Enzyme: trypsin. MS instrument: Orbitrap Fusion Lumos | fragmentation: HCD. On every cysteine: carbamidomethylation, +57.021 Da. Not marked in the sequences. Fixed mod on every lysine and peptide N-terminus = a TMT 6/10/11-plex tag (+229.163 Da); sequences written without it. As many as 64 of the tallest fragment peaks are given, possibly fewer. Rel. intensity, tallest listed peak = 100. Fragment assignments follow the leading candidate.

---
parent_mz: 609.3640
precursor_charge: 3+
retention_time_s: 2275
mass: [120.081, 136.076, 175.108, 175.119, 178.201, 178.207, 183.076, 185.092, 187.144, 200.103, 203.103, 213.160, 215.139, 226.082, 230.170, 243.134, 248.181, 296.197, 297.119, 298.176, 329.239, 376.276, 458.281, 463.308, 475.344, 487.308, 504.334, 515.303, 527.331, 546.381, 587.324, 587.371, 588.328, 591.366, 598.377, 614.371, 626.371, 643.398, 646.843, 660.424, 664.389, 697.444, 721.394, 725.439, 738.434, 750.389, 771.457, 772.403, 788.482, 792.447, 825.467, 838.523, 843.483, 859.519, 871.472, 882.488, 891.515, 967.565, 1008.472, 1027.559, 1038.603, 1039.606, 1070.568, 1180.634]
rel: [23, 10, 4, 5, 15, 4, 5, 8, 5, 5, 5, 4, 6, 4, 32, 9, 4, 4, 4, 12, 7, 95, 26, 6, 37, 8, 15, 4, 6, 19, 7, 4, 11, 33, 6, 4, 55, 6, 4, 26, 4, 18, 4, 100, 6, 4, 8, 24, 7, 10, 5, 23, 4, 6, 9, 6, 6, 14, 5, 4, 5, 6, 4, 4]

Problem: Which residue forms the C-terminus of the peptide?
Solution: That is lysine (K).

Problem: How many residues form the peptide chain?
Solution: 13 residues in total.

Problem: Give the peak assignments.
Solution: 376.276: y1 +K, 475.344: y2 +V, 546.381: y3 +A, 660.424: y4 +N, 788.482: y5 +Q, 859.519: y6 +A, 329.239: b1 +V, 458.281: b2 +E, 626.371: b4 +PA, 725.439: b5 +V, 838.523: b6 +I, 967.565: b7 +E, 1038.603: b8 +A, 643.398: y4-17, 771.457: y5-17, 598.377: a4, 697.444: a5, 200.103: int AQ, 213.160: int VI, 215.139: int IE-28, 243.134: int IE, 230.170: tag ion, 1039.606: b8 M+1

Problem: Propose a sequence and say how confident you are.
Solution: VEPAVIEAQNAVK
Match confidence: 0.99